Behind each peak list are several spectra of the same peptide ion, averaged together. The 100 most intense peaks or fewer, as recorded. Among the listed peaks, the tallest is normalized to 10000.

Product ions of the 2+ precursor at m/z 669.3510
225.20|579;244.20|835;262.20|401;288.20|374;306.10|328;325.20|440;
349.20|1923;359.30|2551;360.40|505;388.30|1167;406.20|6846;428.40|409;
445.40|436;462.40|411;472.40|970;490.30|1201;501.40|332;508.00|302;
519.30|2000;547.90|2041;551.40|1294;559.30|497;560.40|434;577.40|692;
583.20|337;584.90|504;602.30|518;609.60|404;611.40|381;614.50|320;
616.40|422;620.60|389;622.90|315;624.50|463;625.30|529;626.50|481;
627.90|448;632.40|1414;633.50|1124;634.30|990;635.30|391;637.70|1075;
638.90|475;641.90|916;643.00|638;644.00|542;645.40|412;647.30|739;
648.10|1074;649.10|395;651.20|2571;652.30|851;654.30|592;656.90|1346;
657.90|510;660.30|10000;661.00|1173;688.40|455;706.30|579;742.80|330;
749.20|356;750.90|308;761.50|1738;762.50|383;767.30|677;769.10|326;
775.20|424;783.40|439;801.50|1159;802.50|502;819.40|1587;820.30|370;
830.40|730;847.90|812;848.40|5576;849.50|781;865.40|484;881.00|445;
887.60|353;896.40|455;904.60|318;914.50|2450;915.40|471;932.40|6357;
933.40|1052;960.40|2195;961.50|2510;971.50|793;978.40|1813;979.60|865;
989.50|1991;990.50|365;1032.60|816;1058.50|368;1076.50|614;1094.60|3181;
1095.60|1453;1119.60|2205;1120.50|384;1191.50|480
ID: AFSALSELLGSDK (prob. 99%)
Mods: none
Share of listed intensity explained: 60%
Bond coverage: 11 of 12
Protein: Metaxin-1 (mtx1, Q9HE00)
Position in protein: 195-207
Taxon: Schizosaccharomyces pombe
Residues the ladder does not order: A1-F2
Fragment matches: p-H2O^2 = 660.30, y4 = 406.20, b9 = 932.40, y8 = 848.40, b4-H2O = 359.30, y9 = 961.50, b9-H2O = 914.50, y11 = 1119.60, y5 = 519.30, b10 = 989.50, y3 = 349.20, y7 = 761.50, b8 = 819.40, y6 = 632.40, b5 = 490.30, b8-H2O = 801.50, b9 iso1 = 933.40, y9-H2O^2 or b5-H2O = 472.40, y2-H2O = 244.20, y10 = 1032.60, b10-H2O = 971.50, y8 iso1 = 849.50, y8-H2O = 830.40, b6 = 577.40, b11 = 1076.50, b7 = 706.30, b4-H2O iso1 = 360.40, b8-H2O iso1 = 802.50, b6-H2O = 559.30, b12 = 1191.50, b9-H2O iso1 = 915.40, b7-H2O = 688.40, y2 = 262.20, y11 iso1 = 1120.50, y7 iso1 = 762.50, b3-H2O = 288.20, b8 iso1 = 820.30, b11-H2O = 1058.50, b10 iso1 = 990.50, b3 = 306.10

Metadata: Source species: Schizosaccharomyces pombe. Fragmentation mode: CID. Fragment tolerance: 0.5 m/z.